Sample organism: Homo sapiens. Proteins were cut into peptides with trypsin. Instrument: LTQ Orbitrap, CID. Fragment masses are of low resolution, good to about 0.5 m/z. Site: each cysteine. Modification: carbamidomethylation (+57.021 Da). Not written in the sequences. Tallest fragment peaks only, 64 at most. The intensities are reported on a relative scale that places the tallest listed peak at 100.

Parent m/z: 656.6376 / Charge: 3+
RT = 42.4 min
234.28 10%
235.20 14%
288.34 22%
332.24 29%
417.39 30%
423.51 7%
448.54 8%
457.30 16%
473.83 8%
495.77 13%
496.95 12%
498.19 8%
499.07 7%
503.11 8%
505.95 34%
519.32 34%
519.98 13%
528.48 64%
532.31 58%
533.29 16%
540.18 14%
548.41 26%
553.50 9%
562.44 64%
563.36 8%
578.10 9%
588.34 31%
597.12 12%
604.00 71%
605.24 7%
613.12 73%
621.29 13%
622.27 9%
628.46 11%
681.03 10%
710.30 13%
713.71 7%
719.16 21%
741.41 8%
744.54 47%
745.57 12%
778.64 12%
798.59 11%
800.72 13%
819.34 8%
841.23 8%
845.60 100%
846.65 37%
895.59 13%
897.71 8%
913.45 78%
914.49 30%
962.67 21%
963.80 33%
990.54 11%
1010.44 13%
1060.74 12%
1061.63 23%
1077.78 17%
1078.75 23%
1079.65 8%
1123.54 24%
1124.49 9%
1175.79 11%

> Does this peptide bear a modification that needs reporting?
Yes - oxidation on M6.

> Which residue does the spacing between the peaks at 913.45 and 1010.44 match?
Gap 96.99: proline (P), residue mass 97.05.

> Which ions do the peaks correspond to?
288.34 -> y_2 +IR | 417.39 -> y_3 +E | 532.31 -> y_4 +D | 744.54 -> y_6 +VI | 845.60 -> y_7 +T | 423.51 -> y_7^2 | 528.48 -> y_9^2 +PI | 741.41 -> b_7 | 913.45 -> b_9 +GD | 457.30 -> b_9^2 | 1010.44 -> b_10 +P | 505.95 -> b_10^2 | 1123.54 -> b_11 +I | 562.44 -> b_11^2 | 613.12 -> b_12^2 +T | 719.16 -> b_14^2 +VI | 841.23 -> b_16^2 +DE | 897.71 -> b_17^2 +I | 628.46 -> y_5-NH3 | 519.32 -> b_5-H2O | 553.50 -> b_11-H2O^2 | 604.00 -> b_12-H2O^2 | 533.29 -> y_4 isotope | 745.57 -> y_6 isotope | 846.65 -> y_7 isotope | 914.49 -> b_9 isotope | 1124.49 -> b_11 isotope

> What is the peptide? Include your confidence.
DGLHNM[Oxidation]GGDPITVIDEIR - confident, 98%

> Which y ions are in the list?
y2, y3, y4, y6, y7 and y9.

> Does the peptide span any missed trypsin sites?
It has none.